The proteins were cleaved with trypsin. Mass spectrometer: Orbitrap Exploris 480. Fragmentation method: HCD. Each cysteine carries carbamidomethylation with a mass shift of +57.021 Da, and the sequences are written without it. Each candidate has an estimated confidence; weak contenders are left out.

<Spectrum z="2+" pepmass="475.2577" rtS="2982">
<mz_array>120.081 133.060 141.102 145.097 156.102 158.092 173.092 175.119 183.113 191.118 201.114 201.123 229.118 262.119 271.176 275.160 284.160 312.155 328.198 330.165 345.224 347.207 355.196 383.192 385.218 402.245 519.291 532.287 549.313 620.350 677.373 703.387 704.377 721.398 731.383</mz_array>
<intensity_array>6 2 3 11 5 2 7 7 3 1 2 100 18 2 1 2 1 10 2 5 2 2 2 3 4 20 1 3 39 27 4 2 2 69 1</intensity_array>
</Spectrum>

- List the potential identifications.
  1. DITAFGGIR (very high)

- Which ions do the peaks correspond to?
  y1 = 175.12; y3 = 345.22; y4 = 402.25; y5 = 549.31; y5++ = 275.16; y6 = 620.35; y7 = 721.40; b2 = 229.12; b3 = 330.17; y1-NH3 = 158.09; y2-NH3 = 271.18; y3-NH3 = 328.20; y4-NH3 = 385.22; y5-NH3 = 532.29; y7-H2O = 703.39; y7-NH3 = 704.38; b3-H2O = 312.16; b4-H2O = 383.19; a2 = 201.12; int(TA-CO) = 145.10; int(TA) = 173.09; int(FGG) = 262.12; F immonium = 120.08

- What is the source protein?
  Trypsin inhibitor B (P01071, Glycine max), residues 22 to 30; it is shared, with other genes numbering 10.

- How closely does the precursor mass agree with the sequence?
  Error in ppm: -2.1 (calculated m/z 475.2587).

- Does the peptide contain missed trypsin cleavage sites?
  No.